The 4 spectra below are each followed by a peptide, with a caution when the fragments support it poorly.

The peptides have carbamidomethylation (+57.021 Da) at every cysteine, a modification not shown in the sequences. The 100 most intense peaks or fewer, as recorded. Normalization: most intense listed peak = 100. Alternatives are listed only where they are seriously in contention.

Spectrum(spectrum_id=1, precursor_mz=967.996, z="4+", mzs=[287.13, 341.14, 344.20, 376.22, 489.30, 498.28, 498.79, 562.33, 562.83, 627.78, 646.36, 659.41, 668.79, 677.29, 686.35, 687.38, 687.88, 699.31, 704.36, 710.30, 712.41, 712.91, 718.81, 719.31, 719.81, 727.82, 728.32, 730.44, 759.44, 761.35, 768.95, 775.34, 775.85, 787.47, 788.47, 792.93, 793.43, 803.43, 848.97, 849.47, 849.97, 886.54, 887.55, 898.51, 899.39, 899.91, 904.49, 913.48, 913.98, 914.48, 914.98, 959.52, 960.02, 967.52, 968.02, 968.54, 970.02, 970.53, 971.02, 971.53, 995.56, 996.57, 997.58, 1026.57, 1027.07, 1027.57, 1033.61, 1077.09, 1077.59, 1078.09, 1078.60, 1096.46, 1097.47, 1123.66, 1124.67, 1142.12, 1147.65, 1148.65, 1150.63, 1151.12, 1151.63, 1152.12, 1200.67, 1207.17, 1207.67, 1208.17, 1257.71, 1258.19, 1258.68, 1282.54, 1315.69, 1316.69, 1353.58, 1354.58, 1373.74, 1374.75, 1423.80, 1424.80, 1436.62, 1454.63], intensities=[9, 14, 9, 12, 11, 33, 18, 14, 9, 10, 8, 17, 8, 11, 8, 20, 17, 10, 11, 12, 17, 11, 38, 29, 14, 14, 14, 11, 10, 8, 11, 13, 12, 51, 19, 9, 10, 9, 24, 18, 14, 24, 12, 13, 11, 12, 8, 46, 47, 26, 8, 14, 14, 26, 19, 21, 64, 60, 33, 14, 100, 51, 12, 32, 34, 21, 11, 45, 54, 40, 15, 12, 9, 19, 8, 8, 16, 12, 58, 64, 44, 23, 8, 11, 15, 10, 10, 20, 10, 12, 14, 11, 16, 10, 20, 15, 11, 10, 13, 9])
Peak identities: none
Matches: no peptide assigned

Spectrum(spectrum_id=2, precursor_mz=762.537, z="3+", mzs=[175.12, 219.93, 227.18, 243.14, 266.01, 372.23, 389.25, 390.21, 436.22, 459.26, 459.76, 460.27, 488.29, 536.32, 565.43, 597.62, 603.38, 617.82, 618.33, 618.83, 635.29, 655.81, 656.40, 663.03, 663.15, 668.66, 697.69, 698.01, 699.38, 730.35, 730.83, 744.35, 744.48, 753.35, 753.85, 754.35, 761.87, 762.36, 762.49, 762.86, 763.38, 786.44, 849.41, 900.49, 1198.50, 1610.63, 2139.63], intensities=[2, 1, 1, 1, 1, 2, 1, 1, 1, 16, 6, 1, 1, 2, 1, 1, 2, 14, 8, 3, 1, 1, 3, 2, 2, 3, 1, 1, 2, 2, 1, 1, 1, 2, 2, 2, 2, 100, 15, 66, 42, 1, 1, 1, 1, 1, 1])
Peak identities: none
Matches: no peptide assigned

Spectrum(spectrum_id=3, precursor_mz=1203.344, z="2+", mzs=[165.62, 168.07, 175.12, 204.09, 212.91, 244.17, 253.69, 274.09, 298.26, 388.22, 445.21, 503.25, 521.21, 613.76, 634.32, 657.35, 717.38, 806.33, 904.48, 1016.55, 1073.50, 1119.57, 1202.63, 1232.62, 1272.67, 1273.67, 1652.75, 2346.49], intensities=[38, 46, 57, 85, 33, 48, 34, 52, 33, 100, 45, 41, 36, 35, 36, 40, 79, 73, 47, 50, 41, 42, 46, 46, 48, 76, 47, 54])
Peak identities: none
Matches: not identified

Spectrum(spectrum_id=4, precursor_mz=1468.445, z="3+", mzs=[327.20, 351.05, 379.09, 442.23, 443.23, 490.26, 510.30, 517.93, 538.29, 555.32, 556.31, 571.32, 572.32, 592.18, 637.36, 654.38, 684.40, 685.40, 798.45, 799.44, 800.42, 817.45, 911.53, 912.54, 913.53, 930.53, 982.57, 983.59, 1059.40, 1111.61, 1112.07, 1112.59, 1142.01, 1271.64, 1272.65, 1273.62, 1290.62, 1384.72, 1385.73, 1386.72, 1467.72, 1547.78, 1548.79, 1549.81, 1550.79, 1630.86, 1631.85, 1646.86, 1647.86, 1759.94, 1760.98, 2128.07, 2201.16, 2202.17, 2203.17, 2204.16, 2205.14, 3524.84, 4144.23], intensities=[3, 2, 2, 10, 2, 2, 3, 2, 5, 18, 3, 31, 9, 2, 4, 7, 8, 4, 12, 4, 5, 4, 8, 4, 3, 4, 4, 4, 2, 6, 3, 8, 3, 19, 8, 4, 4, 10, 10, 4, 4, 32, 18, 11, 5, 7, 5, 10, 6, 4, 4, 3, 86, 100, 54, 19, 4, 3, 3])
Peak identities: none
Matches: none found

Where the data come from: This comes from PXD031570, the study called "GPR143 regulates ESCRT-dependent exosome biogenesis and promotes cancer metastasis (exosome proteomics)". The sample is from Homo sapiens. Purified exosomes lysed and sonicated, SDS-PAGE, colloidal Coomassie staining, gel slicing, in-gel trypsin digestion; nanoLC C18 (500 mm) 120 min acetonitrile/formic acid gradient; Q Exactive Plus, top-15 HCD data-dependent acquisition.